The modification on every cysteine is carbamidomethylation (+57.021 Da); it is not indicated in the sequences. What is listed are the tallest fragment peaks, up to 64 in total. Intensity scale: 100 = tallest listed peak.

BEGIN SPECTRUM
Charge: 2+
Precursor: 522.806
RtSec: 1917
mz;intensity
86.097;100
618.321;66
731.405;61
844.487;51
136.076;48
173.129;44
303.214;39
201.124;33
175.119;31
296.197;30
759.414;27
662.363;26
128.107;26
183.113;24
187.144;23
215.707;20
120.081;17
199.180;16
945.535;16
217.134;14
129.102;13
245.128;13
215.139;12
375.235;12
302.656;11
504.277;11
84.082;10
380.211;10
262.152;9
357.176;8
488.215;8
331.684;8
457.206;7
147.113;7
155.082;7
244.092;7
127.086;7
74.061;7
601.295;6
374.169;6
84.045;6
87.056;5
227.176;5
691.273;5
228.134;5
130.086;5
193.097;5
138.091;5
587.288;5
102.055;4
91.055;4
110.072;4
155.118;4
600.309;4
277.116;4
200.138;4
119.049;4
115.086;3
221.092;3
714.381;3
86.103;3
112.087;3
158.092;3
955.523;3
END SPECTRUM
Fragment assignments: 86.097 = imm(L/I) | 618.321 = y(5) | 731.405 = y(6) | 844.487 = y(7) | 173.129 = a(2) | 201.124 = b(2) | 175.119 = y(1) | 296.197 = b(3)-18 | 183.113 = b(2)-18 | 187.144 = internal TL-28 | 199.180 = internal LL-28 | 945.535 = y(8) | 245.128 = y(2)-17 | 215.139 = internal TL | 375.235 = y(3) | 504.277 = y(4) | 262.152 = y(2) | 357.176 = internal LNE | 244.092 = internal NE | 74.061 = imm(T) | 601.295 = y(5)-17 | 84.045 = imm(E-18) | 87.056 = imm(N) | 227.176 = internal LL | 228.134 = internal LN | 102.055 = imm(E) | 600.309 = y(5)-18 | 200.138 = internal LN-28 | 714.381 = y(6)-17 | 112.087 = imm(R-17) | 158.092 = y(1)-17
ID: VTLLNELSR
Match confidence: near certain, 99%
Source protein: RhoGAP domain containing protein (A0A068Y5H5); Location: 156-164; Species: Echinococcus multilocularis; Observed mass: 1043.597 Da

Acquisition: Sampled organism(s): Echinococcus multilocularis. Sample details: material: metacestode vesicle tissue; method: nanoLC C18, Q Exactive, data-dependent label-free. Digestion was done with trypsin. Precursor fragmentation: HCD.